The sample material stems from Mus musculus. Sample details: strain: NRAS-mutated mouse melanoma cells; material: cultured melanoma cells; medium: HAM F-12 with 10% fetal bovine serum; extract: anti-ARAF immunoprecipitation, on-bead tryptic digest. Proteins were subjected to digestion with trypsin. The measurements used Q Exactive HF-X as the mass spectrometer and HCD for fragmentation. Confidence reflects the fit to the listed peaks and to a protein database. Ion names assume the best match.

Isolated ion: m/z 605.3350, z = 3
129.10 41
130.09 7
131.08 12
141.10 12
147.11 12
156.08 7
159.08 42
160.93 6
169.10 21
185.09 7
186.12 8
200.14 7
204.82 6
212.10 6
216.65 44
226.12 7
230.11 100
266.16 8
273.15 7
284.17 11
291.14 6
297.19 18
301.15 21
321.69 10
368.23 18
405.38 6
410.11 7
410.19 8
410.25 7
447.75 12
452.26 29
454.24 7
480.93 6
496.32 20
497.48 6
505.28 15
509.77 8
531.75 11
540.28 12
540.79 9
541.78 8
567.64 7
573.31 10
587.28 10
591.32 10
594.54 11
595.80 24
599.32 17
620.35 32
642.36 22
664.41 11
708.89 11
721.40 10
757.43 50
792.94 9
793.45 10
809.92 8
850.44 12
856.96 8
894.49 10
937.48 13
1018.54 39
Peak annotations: 147.11: y1, 284.17: y2, 452.26: y4, 620.35: y6, 721.40: y7, 850.44: y8, 1018.54: y10, 509.77: y10^2+, 708.89: y14^2+, 757.43: y15^2+, 792.94: y16^2+, 856.96: y18^2+, 159.08: b2, 230.11: b3, 301.15: b4, 129.10: y1-18, 130.09: y1-17, 266.16: y2-18, 212.10: b3-18, 131.08: a2, 273.15: a4, 599.32: precursor-18^3+, 141.10: internal AP-28, 169.10: internal AP, 200.14: internal AK, 297.19: internal PAK, 368.23: internal APAK, 496.32: internal PAKAK
Proposed sequence: TGAAPAKAKPAETPAPAHK
Confidence: 99%
Not ruled out: none
Modifications: none; Molecular formula: C80H132N24O24; Precursor error: -0.8 ppm; Taxon: Mus musculus; Precursor neutral mass: 1812.983 Da; Order taken from the database: A6-K9, P10-A11, P14-A15, P16-A17